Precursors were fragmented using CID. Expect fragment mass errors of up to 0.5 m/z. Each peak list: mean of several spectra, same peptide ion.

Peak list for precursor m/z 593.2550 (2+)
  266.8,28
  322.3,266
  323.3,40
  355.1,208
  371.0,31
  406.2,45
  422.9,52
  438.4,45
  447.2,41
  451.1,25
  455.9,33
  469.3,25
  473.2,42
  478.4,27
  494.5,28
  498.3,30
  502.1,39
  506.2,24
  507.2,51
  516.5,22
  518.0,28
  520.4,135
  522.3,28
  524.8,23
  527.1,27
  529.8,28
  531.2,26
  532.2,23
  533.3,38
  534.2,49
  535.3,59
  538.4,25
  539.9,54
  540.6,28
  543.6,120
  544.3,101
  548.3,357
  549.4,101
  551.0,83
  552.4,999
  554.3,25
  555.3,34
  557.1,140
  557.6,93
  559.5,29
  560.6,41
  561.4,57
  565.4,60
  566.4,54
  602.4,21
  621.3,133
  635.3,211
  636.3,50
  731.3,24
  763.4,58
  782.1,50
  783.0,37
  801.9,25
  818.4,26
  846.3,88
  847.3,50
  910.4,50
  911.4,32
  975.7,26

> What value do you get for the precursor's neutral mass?
It is 1184.495 Da, since (m/z − 1.00728) × 2 gives that value.

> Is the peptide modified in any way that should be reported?
Yes - oxidation on M2 and oxidation on M3.

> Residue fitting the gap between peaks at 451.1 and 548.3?
The spacing of 97.2 matches proline (P), whose residue mass is 97.1.

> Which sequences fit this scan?
QM[+15.9949]M[+15.9949]QSPEFR [0.99]

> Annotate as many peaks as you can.
322.3 → y2+
406.2 → b3-NH3+
451.1 → y3+
520.4 → y8-H2O++
534.2 → b4-NH3+
548.3 → y4+
549.4 → y4+ isotope
551.0 → b4+
621.3 → b5-NH3+
635.3 → y5+
636.3 → y5+ isotope
763.4 → y6+
846.3 → b7-H2O+
910.4 → y7+
911.4 → y7+ isotope

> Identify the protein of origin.
Deubiquitination-protection protein dph1 (dph1, Q10169), residues 186 to 194.

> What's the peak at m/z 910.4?
The signal at m/z 910.4 corresponds to y7+, namely the last 7 residues (MQSPEFR), charge 1+.